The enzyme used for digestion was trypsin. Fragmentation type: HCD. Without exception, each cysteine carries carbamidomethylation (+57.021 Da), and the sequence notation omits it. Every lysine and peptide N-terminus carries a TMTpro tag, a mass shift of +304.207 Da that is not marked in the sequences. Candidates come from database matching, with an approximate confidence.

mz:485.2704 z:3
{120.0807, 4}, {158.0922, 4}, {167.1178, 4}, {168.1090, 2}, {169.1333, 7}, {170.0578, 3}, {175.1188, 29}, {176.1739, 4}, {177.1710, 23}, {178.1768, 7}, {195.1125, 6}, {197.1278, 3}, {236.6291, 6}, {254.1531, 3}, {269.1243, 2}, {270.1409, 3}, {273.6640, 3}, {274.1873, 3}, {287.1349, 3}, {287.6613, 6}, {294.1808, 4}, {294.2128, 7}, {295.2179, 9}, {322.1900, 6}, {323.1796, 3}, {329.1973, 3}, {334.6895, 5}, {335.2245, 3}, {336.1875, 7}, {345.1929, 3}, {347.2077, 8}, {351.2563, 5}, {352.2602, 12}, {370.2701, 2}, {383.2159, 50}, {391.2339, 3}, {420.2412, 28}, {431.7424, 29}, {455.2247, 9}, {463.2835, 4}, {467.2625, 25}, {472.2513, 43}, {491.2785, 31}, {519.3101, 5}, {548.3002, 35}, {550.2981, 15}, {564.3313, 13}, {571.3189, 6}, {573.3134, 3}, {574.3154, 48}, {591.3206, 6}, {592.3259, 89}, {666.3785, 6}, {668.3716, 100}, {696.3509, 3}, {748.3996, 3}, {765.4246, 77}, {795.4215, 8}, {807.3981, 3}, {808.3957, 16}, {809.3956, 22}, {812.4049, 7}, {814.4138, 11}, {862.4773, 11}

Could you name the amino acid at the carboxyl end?
It is arginine (R).

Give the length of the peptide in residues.
Residues: 11.

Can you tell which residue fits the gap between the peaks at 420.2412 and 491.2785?
The gap equals 71.0373 and corresponds to alanine (A), which has a residue mass of 71.0371.

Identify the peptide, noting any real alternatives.
DATPPPVPAER, 99%

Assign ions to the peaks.
y6 668.3716, b3 592.3259, y7 765.4246, y7++ 383.2159, b3-H2O 574.3154, y4 472.2513, b2 491.2785, y1 175.1188, y8++ 431.7424, b1 420.2412, a3 564.3313, y8 862.4773, y4-NH3 455.2247, internal PV-CO 169.1333, y4++ 236.6291, y5 571.3189, internal PP 195.1125, y6++ 334.6895, internal PP-CO 167.1178, internal PPV 294.1808, y1-NH3 158.0922, a2 463.2835, internal PV 197.1278, y7-NH3 748.3996, y2-NH3 287.1349, internal PPPV 391.2339

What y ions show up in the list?
y1, y4, y5, y6, y7 and y8.